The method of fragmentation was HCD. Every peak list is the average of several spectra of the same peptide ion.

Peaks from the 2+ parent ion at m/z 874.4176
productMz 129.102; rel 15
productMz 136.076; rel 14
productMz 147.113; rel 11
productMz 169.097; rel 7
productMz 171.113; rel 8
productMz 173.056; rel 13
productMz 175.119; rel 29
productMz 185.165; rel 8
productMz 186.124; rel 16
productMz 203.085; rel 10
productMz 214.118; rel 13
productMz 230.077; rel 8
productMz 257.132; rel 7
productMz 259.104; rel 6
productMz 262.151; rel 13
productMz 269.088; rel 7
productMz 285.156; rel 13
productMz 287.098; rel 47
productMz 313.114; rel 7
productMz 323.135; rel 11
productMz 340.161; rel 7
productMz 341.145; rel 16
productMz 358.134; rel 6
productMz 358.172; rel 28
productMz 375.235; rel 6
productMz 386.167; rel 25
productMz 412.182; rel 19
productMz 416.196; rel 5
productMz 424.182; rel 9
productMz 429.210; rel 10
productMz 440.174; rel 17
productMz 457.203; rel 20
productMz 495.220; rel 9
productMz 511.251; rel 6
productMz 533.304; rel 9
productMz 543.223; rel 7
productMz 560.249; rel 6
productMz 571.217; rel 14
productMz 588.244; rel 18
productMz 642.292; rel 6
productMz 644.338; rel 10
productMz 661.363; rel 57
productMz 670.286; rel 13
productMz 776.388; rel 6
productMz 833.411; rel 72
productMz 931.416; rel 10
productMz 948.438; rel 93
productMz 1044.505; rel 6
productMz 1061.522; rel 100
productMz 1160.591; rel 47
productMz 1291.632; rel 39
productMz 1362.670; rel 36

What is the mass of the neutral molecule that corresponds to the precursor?
Evaluating 2 × (m/z − 1.00728) gives 1746.821 Da.

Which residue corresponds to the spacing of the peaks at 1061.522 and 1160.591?
Subtraction gives 99.069, which matches the residue mass of valine (V) (99.068).

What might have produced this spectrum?
1. GDNVAMVIN[Deamidated]GDQGTISR (0.99)

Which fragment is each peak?
y1 175.12; y2 262.15; y3 375.24; y5 533.30; y6 661.36; y7 776.39; y8 833.41; y9 948.44; y10 1061.52; y11 1160.59; y12 1291.63; y13 1362.67; b2 173.06; b3 287.10; b4 386.17; b5 457.20; b6 588.24; y6-NH3 644.34; y9-NH3 931.42; y10-NH3 1044.51; b3-H2O 269.09; b5-NH3 440.17; b6-NH3 571.22; b7-NH3 670.29; a3 259.10; a4 358.17; a5 429.21; a6 560.25; VA internal 171.11; NV-CO internal 186.12; AM internal 203.09; NV internal 214.12; DN internal 230.08; NVA internal 285.16; GDQG internal 358.13; NVAM internal 416.20

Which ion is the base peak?
What appears at m/z 1061.522 is y10, namely the last 10 residues (INGDQGTISR), charge 1+.

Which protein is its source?
Uncharacterized protein YfeY (yfeY, P76537), residues 90 to 106.

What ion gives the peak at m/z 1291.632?
m/z 1291.632 is labelled y12, which refers to the last 12 residues (MVINGDQGTISR), charge 1+.

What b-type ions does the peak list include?
b2, b3, b4, b5 and b6.